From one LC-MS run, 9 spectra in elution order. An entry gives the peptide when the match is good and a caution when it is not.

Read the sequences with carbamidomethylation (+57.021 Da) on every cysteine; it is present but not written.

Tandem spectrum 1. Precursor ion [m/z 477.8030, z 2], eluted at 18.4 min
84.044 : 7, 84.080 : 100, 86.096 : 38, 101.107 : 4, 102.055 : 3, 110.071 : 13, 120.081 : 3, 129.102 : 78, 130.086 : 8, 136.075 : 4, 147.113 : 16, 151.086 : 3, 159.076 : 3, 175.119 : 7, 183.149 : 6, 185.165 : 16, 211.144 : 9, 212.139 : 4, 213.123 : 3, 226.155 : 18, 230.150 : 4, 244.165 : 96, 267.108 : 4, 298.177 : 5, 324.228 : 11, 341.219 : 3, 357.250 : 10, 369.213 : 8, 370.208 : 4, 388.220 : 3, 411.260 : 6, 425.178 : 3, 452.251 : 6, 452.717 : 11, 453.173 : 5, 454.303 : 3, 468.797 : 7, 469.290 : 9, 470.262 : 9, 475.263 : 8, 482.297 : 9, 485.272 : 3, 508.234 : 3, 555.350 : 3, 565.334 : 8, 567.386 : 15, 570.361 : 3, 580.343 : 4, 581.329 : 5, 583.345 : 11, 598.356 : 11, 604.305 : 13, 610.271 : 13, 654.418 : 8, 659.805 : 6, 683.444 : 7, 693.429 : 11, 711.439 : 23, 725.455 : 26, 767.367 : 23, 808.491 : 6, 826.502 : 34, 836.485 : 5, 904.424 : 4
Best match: KTASPLLPK (confidence 0.99)
Calculated monoisotopic mass: 953.5910 Da; Error: +0.5 ppm; Species: Pisum sativum; Peptide ends: one end was not made by the enzyme; Residues the ladder does not order: none
Assignments:
mz,ion
84.080,Imm-K-NH3
86.096,Imm-L/I
101.107,a1
129.102,y1-H2O
130.086,y1-NH3
147.113,y1
159.076,internal-AS
183.149,internal-PL-CO
211.144,internal-PL
212.139,b2-H2O
213.123,b2-NH3
226.155,y2-H2O
230.150,b2
244.165,y2
298.177,internal-SPL
324.228,internal-PLL
357.250,y3
369.213,internal-ASPL
370.208,b4-H2O
388.220,b4
411.260,internal-SPLL
468.797,p-H2O++
469.290,p-NH3++
485.272,b5
567.386,y5
570.361,a6
580.343,b6-H2O
581.329,b6-NH3
598.356,b6
654.418,y6
683.444,a7
693.429,b7-H2O
711.439,b7
725.455,y7
808.491,b8
826.502,y8

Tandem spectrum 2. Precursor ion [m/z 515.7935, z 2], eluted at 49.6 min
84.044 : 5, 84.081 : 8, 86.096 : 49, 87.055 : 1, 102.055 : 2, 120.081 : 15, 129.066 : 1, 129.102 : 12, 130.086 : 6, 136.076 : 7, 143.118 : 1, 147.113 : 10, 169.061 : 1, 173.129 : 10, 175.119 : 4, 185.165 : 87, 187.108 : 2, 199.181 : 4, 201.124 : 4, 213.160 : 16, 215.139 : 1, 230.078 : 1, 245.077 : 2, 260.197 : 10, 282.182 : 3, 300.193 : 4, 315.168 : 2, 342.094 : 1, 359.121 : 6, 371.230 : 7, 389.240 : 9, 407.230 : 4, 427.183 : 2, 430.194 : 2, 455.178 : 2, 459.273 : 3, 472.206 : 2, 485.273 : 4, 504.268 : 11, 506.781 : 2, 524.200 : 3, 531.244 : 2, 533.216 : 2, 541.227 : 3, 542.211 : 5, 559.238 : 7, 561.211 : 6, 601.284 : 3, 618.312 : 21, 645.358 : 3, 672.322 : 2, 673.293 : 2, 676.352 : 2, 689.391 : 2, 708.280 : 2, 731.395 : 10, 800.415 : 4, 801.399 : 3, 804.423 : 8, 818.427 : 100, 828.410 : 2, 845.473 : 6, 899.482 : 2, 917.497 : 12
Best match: LVSLNN[Deamidated]EIK (confidence 0.98)
Calculated monoisotopic mass: 1029.5706 Da; Error: +1.8 ppm; Residues the ladder does not order: none
Assignments:
mz,ion
84.044,Imm-E-H2O
84.081,Imm-K-NH3
86.096,Imm-L/I
87.055,Imm-N
102.055,Imm-E
129.102,y1-H2O
130.086,y1-NH3
147.113,y1
173.129,internal-SL-CO
185.165,a2
187.108,internal-VS
201.124,internal-SL
213.160,b2
230.078,internal-NN[Deamidated]
245.077,internal-N[Deamidated]E
260.197,y2
282.182,b3-H2O
300.193,b3
315.168,internal-SLN
359.121,internal-NN[Deamidated]E
371.230,y3-H2O
389.240,y3
430.194,internal-SLNN[Deamidated]
472.206,internal-LNN[Deamidated]E
504.268,y4
601.284,y5-NH3
618.312,y5
731.395,y6
800.415,y7-H2O
801.399,y7-NH3
818.427,y7
899.482,y8-H2O
917.497,y8

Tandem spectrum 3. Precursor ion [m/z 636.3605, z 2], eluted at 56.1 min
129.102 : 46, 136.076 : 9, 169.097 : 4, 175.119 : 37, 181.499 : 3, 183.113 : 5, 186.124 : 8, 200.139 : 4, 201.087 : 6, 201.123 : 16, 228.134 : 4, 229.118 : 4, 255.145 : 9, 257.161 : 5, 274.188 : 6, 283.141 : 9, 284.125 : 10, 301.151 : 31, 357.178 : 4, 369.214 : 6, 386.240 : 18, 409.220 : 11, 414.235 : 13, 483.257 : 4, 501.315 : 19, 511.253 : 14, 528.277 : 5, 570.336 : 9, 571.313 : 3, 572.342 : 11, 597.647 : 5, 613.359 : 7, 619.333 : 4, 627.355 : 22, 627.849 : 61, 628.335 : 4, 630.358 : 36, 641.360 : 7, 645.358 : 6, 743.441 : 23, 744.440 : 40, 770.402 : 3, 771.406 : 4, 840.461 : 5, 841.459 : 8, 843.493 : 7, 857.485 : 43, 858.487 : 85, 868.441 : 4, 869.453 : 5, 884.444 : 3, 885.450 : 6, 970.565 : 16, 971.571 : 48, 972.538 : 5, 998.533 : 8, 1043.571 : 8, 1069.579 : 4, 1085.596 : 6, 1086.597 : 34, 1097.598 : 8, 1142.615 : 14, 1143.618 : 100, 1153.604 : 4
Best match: KGDINIENLVR at M+1 (confidence 0.99)
Calculated monoisotopic mass: 1269.7041 Da; Residues the ladder does not order: none
Assignments:
mz,ion
169.097,b2-NH3
175.119,y1
186.124,b2
257.161,y2-NH3
274.188,y2
283.141,b3-H2O
284.125,b3-NH3
301.151,b3
357.178,internal-NIE
386.240,a4
414.235,b4
501.315,y4
511.253,b5-NH3
528.277,b5
630.358,y5
641.360,b6
743.441,y6
744.440,y6 M+1
770.402,b7
771.406,b7 M+1
840.461,y7-NH3
841.459,y7-NH3 M+1
857.485,y7
858.487,y7 M+1
884.444,b8
885.450,b8 M+1
970.565,y8
971.571,y8 M+1
1085.596,y9
1086.597,y9 M+1
1142.615,y10
1143.618,y10 M+1

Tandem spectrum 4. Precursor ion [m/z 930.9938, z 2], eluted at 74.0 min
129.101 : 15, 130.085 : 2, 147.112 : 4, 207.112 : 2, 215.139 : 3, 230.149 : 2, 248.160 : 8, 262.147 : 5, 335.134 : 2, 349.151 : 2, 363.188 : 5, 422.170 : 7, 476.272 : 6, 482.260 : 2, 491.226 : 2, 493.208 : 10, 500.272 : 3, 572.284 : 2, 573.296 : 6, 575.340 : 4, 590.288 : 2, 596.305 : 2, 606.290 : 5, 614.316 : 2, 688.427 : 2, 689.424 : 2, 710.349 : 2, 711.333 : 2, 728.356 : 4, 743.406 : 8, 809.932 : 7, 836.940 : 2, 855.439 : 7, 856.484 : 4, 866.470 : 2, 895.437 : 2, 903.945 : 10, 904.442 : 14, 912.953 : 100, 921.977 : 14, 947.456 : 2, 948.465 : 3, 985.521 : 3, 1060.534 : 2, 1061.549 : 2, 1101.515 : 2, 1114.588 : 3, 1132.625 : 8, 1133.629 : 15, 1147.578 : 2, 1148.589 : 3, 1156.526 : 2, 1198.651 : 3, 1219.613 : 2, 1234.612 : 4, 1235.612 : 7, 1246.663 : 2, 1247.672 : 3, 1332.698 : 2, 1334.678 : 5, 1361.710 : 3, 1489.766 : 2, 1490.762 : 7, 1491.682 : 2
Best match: ELKENNPEFALVLDTK at M+1 (confidence 0.99)
Calculated monoisotopic mass: 1858.9676 Da; Species: Pisum sativum; Residues the ladder does not order: E1-K3, P7-F9
Assignments:
mz,ion
129.101,y1-H2O
130.085,y1-NH3
147.112,y1
215.139,a2
230.149,y2-H2O
248.160,y2
363.188,y3
476.272,y4
482.260,b4-H2O
500.272,b4
575.340,y5
596.305,b5-H2O
614.316,b5
688.427,y6
689.424,y6 M+1
710.349,b6-H2O
711.333,b6-NH3
728.356,b6
921.977,p-NH3++
1101.515,b9
1132.625,y10
1133.629,y10 M+1
1246.663,y11
1247.672,y11 M+1
1489.766,y13
1490.762,y13 M+1

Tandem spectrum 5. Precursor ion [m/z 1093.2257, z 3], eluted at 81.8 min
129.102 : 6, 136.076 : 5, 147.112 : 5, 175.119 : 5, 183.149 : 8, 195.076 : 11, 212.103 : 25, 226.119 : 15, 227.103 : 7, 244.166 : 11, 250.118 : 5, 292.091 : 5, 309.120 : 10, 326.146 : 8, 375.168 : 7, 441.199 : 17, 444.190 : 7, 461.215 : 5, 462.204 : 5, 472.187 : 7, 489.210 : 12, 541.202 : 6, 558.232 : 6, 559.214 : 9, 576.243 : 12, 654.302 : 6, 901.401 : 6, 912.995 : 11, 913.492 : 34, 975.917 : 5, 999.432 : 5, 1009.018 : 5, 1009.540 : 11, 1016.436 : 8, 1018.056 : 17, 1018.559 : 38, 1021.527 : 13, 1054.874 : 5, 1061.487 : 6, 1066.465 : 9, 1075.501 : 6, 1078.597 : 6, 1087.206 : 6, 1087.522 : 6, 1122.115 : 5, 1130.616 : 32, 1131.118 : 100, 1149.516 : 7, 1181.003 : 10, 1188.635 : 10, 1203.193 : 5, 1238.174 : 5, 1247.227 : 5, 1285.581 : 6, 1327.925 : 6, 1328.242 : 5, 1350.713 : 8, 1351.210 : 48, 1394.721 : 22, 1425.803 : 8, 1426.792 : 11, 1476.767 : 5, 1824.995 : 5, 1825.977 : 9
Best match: NPNYSPEVDPQPLPSTN[Deamidated]PIHSRPIFSFPK at M+1 (confidence 0.45) / NPNYSPEVDPQ[Deamidated]PLPSTNPIHSRPIFSFPK at M+1 (confidence 0.25) / NPNYSPEVDPQPLPSTNPIHSRPIFSFPK at M+2 (confidence 0.20)
Species: Pisum sativum
Assignments, assuming the first:
mz,ion
129.102,y1-H2O
136.076,Imm-Y
147.112,y1
195.076,b2-NH3
212.103,b2
226.119,internal-PQ
227.103,internal-PE
244.166,y2
309.120,b3-NH3
326.146,b3
375.168,internal-PNY
441.199,internal-PEVD
461.215,a4
472.187,b4-NH3
489.210,b4
558.232,b5-H2O
559.214,b5-NH3
576.243,b5
901.401,b8
913.492,y16++
1009.540,y18-H2O++
1016.436,b9
1018.559,y18++
1054.874,y28+++
1078.597,y9
1087.206,p-NH3+++
1122.115,y20-H2O++
1131.118,y20++
1188.635,y21++
1238.174,y22++
1351.210,y24++
1394.721,y25++
1425.803,y12
1825.977,y16

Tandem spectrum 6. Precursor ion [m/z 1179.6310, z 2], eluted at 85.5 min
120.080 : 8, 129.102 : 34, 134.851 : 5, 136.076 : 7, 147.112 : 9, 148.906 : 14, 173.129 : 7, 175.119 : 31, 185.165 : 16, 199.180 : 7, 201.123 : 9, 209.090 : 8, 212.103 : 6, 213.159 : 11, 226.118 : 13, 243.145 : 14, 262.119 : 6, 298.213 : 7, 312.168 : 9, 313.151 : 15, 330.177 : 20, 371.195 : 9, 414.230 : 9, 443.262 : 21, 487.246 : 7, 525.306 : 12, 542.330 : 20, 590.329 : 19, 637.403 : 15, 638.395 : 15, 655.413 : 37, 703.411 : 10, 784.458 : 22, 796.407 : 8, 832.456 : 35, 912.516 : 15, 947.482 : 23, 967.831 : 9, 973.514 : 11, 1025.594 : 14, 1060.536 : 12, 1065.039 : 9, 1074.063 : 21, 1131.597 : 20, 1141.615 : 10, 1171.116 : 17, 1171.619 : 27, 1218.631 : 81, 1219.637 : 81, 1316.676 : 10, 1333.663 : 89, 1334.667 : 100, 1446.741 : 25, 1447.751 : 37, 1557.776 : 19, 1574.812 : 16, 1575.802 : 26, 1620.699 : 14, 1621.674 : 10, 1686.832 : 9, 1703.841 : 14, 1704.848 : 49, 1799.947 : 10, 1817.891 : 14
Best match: VLSNKIEQLN[Deamidated]SAIDEISSQLR (confidence 0.99)
Calculated monoisotopic mass: 2357.2438 Da; Error: +1.5 ppm; Residues the ladder does not order: V1-L2, S3-N4, A12-I13, S17-L20
Assignments:
mz,ion
173.129,internal-LS-CO
175.119,y1
185.165,a2
201.123,internal-LS
213.159,b2
243.145,internal-NK
312.168,internal-SNK-H2O
330.177,internal-SNK
371.195,internal-IEQ
414.230,b4
443.262,internal-LSNK
525.306,b5-NH3
542.330,b5
590.329,y5
637.403,b6-H2O
638.395,b6-NH3
655.413,b6
703.411,y6
784.458,b7
832.456,y7
912.516,b8
947.482,y8
1025.594,b9
1065.039,y19-NH3++
1131.597,y10
1171.116,p-NH3++
1171.619,p-NH3++ M+1
1218.631,y11
1219.637,y11 M+1
1333.663,y12
1334.667,y12 M+1
1446.741,y13
1447.751,y13 M+1
1557.776,y14-NH3
1574.812,y14
1575.802,y14 M+1
1686.832,y15-NH3
1703.841,y15

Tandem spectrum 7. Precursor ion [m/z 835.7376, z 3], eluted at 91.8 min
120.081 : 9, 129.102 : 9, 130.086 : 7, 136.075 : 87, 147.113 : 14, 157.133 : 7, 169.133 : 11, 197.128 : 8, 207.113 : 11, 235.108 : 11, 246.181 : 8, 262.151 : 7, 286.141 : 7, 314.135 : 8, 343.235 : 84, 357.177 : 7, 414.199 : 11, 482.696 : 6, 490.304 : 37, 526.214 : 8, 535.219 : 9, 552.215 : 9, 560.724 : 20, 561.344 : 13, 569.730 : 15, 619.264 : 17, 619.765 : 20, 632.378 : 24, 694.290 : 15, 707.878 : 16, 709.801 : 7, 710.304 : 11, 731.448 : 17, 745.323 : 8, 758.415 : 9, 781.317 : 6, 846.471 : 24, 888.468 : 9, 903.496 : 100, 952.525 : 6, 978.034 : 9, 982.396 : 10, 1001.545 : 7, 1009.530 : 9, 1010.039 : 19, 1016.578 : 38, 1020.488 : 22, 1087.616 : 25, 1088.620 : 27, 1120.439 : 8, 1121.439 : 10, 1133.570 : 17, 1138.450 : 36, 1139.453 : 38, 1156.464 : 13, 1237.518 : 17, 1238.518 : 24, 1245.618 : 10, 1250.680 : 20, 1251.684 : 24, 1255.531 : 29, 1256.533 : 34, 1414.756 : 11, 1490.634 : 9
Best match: VN[Deamidated]GM[Oxidation]FQSSNSSVYAIGDVAAFPVK (confidence 0.90) / VNGM[Oxidation]FQ[Deamidated]SSNSSVYAIGDVAAFPVK (confidence 0.05)
Calculated monoisotopic mass: 2504.1893 Da; Error: +0.6 ppm; Species: Pisum sativum; Residues the ladder does not order: V1-Q6, S8-N9
Assignments, assuming the first:
mz,ion
120.081,Imm-F
129.102,y1-H2O
130.086,y1-NH3
136.075,Imm-Y
147.113,y1
169.133,internal-PV-CO
197.128,internal-PV
207.113,internal-YA-CO
235.108,internal-YA
246.181,y2
286.141,internal-IGD
343.235,y3
357.177,internal-AIGD
490.304,y4
561.344,y5
632.378,y6
694.290,b6
731.448,y7
781.317,b7
846.471,y8
903.496,y9
982.396,b9
1016.578,y10
1087.616,y11
1088.620,y11 M+1
1138.450,b11-H2O
1139.453,b11-H2O M+1
1156.464,b11
1237.518,b12-H2O
1238.518,b12-H2O M+1
1250.680,y12
1251.684,y12 M+1
1255.531,b12
1256.533,b12 M+1

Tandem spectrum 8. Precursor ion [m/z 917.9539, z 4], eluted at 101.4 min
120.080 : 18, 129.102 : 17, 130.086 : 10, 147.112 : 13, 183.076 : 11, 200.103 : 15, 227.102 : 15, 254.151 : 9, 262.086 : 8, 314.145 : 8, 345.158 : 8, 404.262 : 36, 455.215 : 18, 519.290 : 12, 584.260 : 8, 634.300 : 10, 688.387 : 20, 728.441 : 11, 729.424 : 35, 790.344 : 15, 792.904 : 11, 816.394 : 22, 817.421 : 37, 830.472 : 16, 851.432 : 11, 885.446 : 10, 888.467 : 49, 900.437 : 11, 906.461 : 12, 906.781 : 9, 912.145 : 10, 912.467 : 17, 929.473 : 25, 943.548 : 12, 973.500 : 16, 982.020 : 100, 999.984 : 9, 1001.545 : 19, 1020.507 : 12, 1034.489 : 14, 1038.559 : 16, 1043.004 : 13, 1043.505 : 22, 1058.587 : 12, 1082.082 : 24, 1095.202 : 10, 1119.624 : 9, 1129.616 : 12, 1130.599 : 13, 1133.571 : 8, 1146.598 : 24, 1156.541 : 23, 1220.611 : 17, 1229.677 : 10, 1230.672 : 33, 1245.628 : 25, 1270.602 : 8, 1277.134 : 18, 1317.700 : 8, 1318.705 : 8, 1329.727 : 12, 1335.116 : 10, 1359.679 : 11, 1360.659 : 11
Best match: SIKDAWDLPSAAVKN[Deamidated]GDNNSPELDELAEAEELVK (confidence 0.70) / none of these (confidence 0.30)
Assignments:
mz,ion
129.102,y1-H2O
130.086,y1-NH3
147.112,y1
455.215,internal-PELD
584.260,internal-PELDE
688.387,y6
792.904,y14++
816.394,b7
817.421,y7
885.446,b17++
888.467,y8
929.473,b8
1001.545,y9
1034.489,b20-NH3++
1043.004,b20++
1043.505,b20++ M+1
1130.599,y10
1245.628,y11

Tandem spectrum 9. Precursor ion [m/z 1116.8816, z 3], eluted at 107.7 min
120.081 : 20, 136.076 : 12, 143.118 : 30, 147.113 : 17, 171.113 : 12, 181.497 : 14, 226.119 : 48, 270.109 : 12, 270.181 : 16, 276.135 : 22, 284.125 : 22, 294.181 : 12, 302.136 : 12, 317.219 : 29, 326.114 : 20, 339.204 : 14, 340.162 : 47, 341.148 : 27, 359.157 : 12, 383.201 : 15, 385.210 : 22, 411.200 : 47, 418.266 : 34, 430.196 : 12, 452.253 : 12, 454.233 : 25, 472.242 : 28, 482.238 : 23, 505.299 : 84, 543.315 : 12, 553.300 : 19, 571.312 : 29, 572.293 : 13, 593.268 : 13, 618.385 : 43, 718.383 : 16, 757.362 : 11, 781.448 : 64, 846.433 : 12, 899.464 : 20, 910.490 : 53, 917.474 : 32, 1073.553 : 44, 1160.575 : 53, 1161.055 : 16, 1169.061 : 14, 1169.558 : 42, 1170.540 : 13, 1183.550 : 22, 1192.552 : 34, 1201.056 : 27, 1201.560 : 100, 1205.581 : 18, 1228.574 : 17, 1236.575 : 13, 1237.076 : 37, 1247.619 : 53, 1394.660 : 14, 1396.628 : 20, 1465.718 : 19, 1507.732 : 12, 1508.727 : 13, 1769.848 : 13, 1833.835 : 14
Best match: GLVDSVFQAPQNAGTHYAIMSSYEYLSTGLK at M+1 (confidence 0.98)
Calculated monoisotopic mass: 3346.6180 Da; Species: Pisum sativum; Residues the ladder does not order: G1-L2, P10-M20, G29-L30
Assignments:
mz,ion
120.081,Imm-F
136.076,Imm-Y
143.118,a2
147.113,y1
171.113,b2
226.119,internal-PQ
270.181,b3
276.135,internal-FQ
284.125,internal-VDS-H2O
302.136,internal-VDS
317.219,y3
340.162,internal-PQN
385.210,b4
411.200,internal-APQN
418.266,y4
454.233,b5-H2O
472.242,b5
505.299,y5
543.315,a6
553.300,b6-H2O
571.312,b6
618.385,y6
718.383,b7
781.448,y7
846.433,b8
899.464,b9-H2O
910.490,y8
917.474,b9
1073.553,y9
1160.575,y10
1247.619,y11

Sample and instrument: Sample source (organism): Lathyrus oleraceus. Sample conditions: material: chloroplast membrane fraction; extract: sucrose gradient membrane fraction, in-gel tryptic digest. Proteins were digested with trypsin. The experiment used Orbitrap Eclipse as its mass spectrometer.